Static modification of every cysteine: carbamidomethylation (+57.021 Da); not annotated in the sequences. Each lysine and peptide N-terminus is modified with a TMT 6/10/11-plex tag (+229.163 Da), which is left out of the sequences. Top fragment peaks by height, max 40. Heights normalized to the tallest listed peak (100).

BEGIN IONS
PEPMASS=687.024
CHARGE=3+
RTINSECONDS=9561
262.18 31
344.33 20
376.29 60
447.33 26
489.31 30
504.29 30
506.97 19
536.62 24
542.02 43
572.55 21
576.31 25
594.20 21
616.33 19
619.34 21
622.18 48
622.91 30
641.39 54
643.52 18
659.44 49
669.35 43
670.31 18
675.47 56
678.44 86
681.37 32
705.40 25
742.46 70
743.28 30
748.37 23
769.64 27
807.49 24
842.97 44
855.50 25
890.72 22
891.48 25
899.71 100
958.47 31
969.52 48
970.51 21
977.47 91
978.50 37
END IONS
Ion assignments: y2 (262.18), y4 (504.29), y5 (641.39), y6 (742.46), y7 (855.50), y8 (969.52), y9(2+) (542.02), b3 (619.34), b4 (748.37), b6 (977.47), b6(2+) (489.31), b9(2+) (659.44), b13(2+) (899.71), b11-H2O(2+) (769.64), b13-H2O(2+) (890.72), parent-H2O(3+) (681.37), y6 13C (743.28), y8 13C (970.51), b6 13C (978.50)
Peptide call: LFEENDINLTHIESR
How sure: 99%
Mods: only the fixed ones
Chemical formula: C87[13C]4H144N23[15N]O30
Matched intensity: 54%
Bonds covered: 9 of 14
Taxon: Rattus norvegicus
Measured neutral mass: 2058.050 Da
Order not fixed by the main ion series: L1-E3, N5-D6, I12-E13, S14-R15

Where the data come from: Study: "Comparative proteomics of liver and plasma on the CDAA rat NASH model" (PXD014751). The sample originates from Rattus norvegicus. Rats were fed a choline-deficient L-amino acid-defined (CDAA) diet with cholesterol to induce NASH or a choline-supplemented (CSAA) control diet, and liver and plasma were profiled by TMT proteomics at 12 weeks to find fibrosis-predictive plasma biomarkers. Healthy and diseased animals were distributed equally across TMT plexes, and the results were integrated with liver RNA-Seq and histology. Conditions of this sample: strain: Han Wistar (RjHan:WI); time: 12 weeks on diet; diet: CDAA and CSAA animals mixed in one TMT plex. The peptides result from digestion with trypsin. Acquisition details: instrument Orbitrap Fusion Lumos, fragmentation CID. Fragment m/z values are accurate only to about 0.5.